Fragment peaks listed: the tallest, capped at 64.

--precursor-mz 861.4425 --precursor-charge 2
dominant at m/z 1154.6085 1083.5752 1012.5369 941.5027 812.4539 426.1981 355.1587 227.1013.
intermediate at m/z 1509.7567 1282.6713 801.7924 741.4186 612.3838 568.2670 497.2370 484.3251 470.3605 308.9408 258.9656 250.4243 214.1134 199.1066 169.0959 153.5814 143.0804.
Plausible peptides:
1. AAAPEQAAAEAEQPVLR 99%
Modifications: none | Calculated mass: 1720.8744 Da | Mass error: -2.3 ppm | Explained intensity: 86% | Bonds covered: 11 of 16 | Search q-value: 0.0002 | Protein match: Putative Guanyl-specific ribonuclease Sa3 (NITMOv2_4608, A0A0K2GJ64) | Location: 38-54 | Residues the ladder does not order: P4-E5, P14-R17
Assignments:
b2	143.0804
AP internal	169.0959
PE-28 internal	199.1066
b3	214.1134
PE internal	227.1013
PEQ internal	355.1587
APEQ internal	426.1981
y4	484.3251
b6	568.2670
y5	612.3838
y6	741.4186
y7	812.4539
y8	941.5027
y9	1012.5369
y10	1083.5752
y11	1154.6085
y12	1282.6713

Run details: Material from Nitrospira moscoviensis was analysed. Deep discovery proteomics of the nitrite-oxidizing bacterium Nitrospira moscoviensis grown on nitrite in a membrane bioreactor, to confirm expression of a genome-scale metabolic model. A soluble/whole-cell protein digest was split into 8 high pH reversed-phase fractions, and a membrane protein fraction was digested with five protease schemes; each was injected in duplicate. Sample details: run type: fraction series; strain: M-1; genome: NZ_CP011801.1; material: cells; medium: NOB mineral salts medium with nitrite; setting: membrane bioreactor, steady state; extract: soluble protein fraction, high pH reversed-phase fractionated; fraction: high pH fraction 2. Protein digestion was performed with trypsin. Instrument of acquisition: Q Exactive.